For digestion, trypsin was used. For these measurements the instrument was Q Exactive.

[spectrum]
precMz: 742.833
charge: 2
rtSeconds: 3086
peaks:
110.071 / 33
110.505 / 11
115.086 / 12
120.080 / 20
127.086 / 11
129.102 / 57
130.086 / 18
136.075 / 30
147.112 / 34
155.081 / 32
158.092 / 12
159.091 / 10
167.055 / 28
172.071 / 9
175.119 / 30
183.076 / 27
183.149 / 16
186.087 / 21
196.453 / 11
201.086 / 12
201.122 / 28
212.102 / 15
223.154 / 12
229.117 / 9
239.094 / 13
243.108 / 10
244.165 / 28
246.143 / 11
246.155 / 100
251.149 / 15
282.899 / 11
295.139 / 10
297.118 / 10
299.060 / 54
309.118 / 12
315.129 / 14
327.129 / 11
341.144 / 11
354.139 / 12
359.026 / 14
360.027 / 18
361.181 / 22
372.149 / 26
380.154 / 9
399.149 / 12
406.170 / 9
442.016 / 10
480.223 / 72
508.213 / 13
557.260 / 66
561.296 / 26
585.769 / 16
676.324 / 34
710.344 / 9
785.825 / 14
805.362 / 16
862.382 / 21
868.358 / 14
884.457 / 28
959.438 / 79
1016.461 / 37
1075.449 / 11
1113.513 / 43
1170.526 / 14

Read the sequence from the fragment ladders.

The precursor m/z of 742.833 at charge 2+ translates to a neutral mass of 1483.651 Da.

Here is the y series, read from the C-terminus and starting from water plus a proton (19.018):
y1 175.119: +156.101 = R
y2 246.155: +71.036 = A
y3 361.181: +115.026 = D
y5 561.296: +200.115 = a gap consistent with L/I + S, or T + V
y6 676.324: +115.028 = D
y7 805.362: +129.038 = E
y8 862.382: +57.020 = G
y9 959.438: +97.056 = P
y10 1016.461: +57.023 = G
y11 1113.513: +97.052 = P
y12 1170.526: +57.013 = G
From the final y ion to the full peptide (MH+): 314.13 = a gap consistent with Q + W

b ladder as read from the N-terminus, with a proton (1.007) as the base:
b2 201.086: +200.079 = a gap consistent with A + E
b3 315.129: +114.043 = N
b4 372.149: +57.020 = G

Reading, N- to C-terminus: [gap 200.079]NGPGPGED[gap 200.115]DAR (unresolved stretches are given as masses).

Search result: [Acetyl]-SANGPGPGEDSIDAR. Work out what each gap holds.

200.079: [Acetyl]-SA, 200.080 by calculation
200.115: SI, 200.116 by calculation
Whole peptide: calculated 1483.654 Da, measured 1483.651.

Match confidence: almost certain, 99%
Fragment annotation: 127.086 int GP-CO; 155.081 int GP; 158.092 y1-NH3; 172.071 int NG; 175.119 y1; 183.076 b2-H2O; 186.087 int AN; 201.086 b2; 201.122 int SI; 212.102 int GPG; 229.117 int ID; 243.108 int ANG; 246.155 y2; 297.118 b3-H2O; 315.129 b3; 341.144 int GPGE; 354.139 b4-H2O; 361.181 y3; 372.149 b4; 399.149 int PGED; 480.223 y9++; 508.213 b6-H2O; 557.260 y11++; 561.296 y5; 585.769 y12++; 676.324 y6; 805.362 y7; 862.382 y8; 959.438 y9; 1016.461 y10; 1113.513 y11; 1170.526 y12